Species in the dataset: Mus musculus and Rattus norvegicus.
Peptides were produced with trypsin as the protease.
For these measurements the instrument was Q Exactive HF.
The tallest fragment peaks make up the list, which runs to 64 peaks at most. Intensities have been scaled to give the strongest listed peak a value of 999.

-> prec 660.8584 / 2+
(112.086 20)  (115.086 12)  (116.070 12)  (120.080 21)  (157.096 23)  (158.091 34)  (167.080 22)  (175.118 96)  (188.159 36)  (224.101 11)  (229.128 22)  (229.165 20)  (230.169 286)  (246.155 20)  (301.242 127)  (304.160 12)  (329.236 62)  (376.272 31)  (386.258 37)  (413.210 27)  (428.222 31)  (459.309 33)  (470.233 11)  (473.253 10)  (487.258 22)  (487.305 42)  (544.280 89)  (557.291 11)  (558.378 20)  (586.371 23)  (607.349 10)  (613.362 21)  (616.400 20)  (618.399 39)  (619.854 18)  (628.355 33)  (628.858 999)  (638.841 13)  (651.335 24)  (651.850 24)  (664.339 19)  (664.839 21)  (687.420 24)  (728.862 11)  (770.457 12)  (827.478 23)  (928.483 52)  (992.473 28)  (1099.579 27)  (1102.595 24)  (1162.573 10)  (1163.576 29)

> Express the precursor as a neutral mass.
M = (m/z − 1.00728) × 2 = 1319.702 Da.

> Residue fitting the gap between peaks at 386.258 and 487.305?
The gap comes to 101.047. The residue that fits is threonine (T), residue mass 101.048.

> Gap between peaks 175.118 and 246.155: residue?
The distance between the peaks is 71.037, which fits the residue mass of alanine (A), 71.037.

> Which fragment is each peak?
112.086 = Imm-R-17, 158.091 = y_1-17, 175.118 = y_1, 229.128 = y_2-17, 230.169 = cleaved tag, 246.155 = y_2, 301.242 = a_1, 329.236 = b_1, 386.258 = b_2, 413.210 = y_4-17, 459.309 = a_3, 470.233 = y_5-17, 487.258 = y_5, 487.305 = b_3, 558.378 = a_4, 586.371 = b_4, 628.858 = precursor-64^2, 651.850 = precursor-18^2, 687.420 = b_5, 770.457 = b_6-64, 827.478 = b_7-64, 928.483 = y_10-64, 992.473 = y_10

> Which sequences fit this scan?
[TMT6plex]-VGTVTM[Oxidation]GPSAR (confident)

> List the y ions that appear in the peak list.
y1, y2, y5 and y10.

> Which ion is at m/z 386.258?
m/z 386.258 = b_2; the first 2 residues (VG), charge 1+.

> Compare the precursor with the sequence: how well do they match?
Theoretical m/z 660.8608; mass error -3.6 ppm.

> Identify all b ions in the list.
b1, b2, b3, b4 and b5.